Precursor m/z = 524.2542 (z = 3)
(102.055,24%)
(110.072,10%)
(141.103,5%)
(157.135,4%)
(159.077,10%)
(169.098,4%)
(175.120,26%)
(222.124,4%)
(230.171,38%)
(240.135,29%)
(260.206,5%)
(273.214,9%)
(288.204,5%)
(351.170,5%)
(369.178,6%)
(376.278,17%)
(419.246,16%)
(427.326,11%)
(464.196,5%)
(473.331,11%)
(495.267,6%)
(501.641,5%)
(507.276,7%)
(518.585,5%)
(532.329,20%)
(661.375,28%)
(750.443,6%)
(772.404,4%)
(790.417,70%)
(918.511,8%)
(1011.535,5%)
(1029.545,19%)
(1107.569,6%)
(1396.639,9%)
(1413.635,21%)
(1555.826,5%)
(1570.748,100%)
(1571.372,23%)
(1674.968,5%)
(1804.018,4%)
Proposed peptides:
1. [TMT6plex]-YNISREDC[Propionamide]DR (0.90)
Modifications: a TMT 6/10/11-plex tag on the N-terminus and propionamide on C8 | Molecular formula: C61[13C]4H104N19[15N]O23S | Theoretical neutral mass: 1569.7408 Da | Precursor mass error: -0.0 ppm | Bond coverage: 3 of 9 | Source protein: 3-ketoacyl-CoA thiolase, mitochondrial (Acaa2, Q8BWT1) | Species: Mus musculus | Observed mass: 1569.741 Da
Fragment assignments:
(102.055,24%) imm E
(110.072,10%) none
(141.103,5%) none
(157.135,4%) none
(159.077,10%) none
(169.098,4%) none
(175.120,26%) y1
(222.124,4%) none
(230.171,38%) whole tag
(240.135,29%) none
(260.206,5%) none
(273.214,9%) none
(288.204,5%) none
(351.170,5%) none
(369.178,6%) none
(376.278,17%) none
(419.246,16%) none
(427.326,11%) none
(464.196,5%) y3
(473.331,11%) none
(495.267,6%) none
(501.641,5%) none
(507.276,7%) b2
(518.585,5%) precursor-NH3(3+)
(532.329,20%) none
(661.375,28%) none
(750.443,6%) none
(772.404,4%) none
(790.417,70%) none
(918.511,8%) none
(1011.535,5%) none
(1029.545,19%) none
(1107.569,6%) b7
(1396.639,9%) b9
(1413.635,21%) none
(1555.826,5%) none
(1570.748,100%) precursor
(1571.372,23%) none
(1674.968,5%) none
(1804.018,4%) none

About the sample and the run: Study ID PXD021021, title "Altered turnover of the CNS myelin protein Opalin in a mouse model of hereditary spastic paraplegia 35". Organism: Mus musculus. The sample: material: brain myelin; mixed conditions: wild type and FA2H knockout at 6, 13 and 17 months. The protease here was trypsin. Source instrument: LTQ Orbitrap Velos. Note that fragments of known charge are reported as if singly charged.